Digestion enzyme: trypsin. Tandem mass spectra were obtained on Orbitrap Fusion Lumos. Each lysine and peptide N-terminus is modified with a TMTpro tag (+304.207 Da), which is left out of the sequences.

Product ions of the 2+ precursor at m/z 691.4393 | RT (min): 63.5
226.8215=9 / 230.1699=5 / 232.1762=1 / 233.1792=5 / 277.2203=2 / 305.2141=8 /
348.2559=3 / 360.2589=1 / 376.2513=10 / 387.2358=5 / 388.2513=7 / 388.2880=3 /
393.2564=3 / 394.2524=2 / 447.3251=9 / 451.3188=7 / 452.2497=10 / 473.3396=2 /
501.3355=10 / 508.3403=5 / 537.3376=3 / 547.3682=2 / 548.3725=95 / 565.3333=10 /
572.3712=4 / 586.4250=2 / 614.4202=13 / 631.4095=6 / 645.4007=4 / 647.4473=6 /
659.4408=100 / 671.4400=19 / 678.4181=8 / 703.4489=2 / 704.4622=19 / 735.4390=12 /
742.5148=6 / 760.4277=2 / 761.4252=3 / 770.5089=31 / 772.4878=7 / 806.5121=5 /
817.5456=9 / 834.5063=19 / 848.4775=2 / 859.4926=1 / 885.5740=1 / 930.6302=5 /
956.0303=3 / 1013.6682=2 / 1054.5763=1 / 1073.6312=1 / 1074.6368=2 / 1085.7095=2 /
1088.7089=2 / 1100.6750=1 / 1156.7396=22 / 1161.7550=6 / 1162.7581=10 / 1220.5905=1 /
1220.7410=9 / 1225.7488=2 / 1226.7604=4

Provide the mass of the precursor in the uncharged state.
M = (m/z − 1.00728) × 2 = 1380.864 Da.

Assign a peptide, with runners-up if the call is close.
1) M[Oxidation]IIGVPK (prob. 99%)

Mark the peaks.
mz,ion
659.44,prec-64^2+
548.37,y2
770.51,b5-64
704.46,y4
834.51,b5
614.42,b3-64
735.44,b4
452.25,b1
501.34,b2-64
565.33,b2
817.55,y5
678.42,b3
305.21,whole tag
451.32,y1
647.45,y3
806.51,a5
930.63,y6
537.34,a2
Further peaks fit a co-eluting peptide: APVVTIMGHVDHGK [z=3] - y2 508.34, b3 572.37, y3 645.40, b4 671.44, y4 760.43, b5 772.49, y5 859.49, b6 885.57, b8 1073.63